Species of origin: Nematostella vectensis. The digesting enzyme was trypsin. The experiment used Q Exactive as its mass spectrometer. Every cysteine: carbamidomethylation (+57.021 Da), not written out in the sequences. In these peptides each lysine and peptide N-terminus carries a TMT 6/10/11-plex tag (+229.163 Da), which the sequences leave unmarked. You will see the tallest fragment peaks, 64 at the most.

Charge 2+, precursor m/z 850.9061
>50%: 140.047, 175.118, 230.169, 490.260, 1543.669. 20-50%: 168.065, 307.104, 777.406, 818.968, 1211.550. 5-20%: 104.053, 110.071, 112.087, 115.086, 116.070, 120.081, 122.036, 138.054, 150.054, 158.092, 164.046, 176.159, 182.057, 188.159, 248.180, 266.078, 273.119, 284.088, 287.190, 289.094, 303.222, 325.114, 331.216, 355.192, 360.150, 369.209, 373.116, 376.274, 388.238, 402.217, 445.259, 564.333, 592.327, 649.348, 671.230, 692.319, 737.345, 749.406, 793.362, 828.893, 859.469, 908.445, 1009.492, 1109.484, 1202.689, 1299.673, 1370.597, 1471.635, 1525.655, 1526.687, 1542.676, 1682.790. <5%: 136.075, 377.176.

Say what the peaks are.
imm. M = 104.053, imm. R-NH3 = 112.087, imm. F = 120.081, y1-NH3 = 158.092, y1 = 175.118, tag ion = 230.169, y2-NH3 = 273.119, a1 = 303.222, b1 = 331.216, y3-NH3 = 360.150, y3 = 377.176, b2 = 388.238, b3 = 445.259, y4 = 490.260, a4 = 564.333, b4 = 592.327, b5 = 649.348, y6 = 692.319, a6 = 749.406, b6 = 777.406, y7 = 793.362, b7 = 908.445, b8 = 1009.492, y10 = 1109.484, b10 = 1211.550, y13 = 1370.597, b13 = 1526.687

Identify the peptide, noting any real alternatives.
TGGFGQMTSDLSDR
Assignment confidence: confident

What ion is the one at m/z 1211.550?
The peak at m/z 1211.550 is assigned to b10, which represents the first 10 residues (TGGFGQMTSD), charge 1+.